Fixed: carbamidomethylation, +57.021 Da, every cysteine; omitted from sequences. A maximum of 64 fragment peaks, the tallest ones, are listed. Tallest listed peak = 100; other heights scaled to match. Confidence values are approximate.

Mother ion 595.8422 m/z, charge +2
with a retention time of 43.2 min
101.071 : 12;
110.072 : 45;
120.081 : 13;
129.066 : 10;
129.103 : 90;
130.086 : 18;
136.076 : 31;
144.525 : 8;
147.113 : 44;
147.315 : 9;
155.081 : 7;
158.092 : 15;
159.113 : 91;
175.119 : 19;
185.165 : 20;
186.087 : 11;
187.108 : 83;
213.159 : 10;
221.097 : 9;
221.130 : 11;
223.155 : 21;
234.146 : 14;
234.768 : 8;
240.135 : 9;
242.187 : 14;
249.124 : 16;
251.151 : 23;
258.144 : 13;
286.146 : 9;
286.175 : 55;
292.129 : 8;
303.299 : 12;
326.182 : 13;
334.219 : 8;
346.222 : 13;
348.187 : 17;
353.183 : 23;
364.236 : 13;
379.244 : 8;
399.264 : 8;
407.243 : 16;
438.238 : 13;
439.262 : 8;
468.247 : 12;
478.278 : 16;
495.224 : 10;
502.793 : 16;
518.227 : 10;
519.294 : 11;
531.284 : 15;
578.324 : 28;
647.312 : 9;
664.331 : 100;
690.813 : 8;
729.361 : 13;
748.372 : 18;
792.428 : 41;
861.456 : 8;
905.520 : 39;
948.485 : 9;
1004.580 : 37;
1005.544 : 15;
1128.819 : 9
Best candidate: SVVIKPEYQK (firm)
Modified residues: none | Elemental formula: C55H91N13O16 | Precursor error: -0.7 ppm | Matched intensity: 58% | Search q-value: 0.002 | Order not fixed by the main ion series: S1-V2, P6-E7, Y8-Q9
Ions assigned: 147.113 -> y1; 438.238 -> y3; 664.331 -> y5; 792.428 -> y6; 905.520 -> y7; 1004.580 -> y8; 502.793 -> y8²⁺; 187.108 -> b2; 286.175 -> b3; 399.264 -> b4; 129.103 -> y1-H2O; 130.086 -> y1-NH3; 258.144 -> y2-NH3; 647.312 -> y5-NH3; 159.113 -> a2; 185.165 -> int(VI-CO); 213.159 -> int(VI); 242.187 -> int(IK); 292.129 -> int(YQ); 518.227 -> int(PEYQ); 101.071 -> immonium Q; 136.076 -> immonium Y

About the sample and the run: The digestion used trypsin. The method of fragmentation was HCD.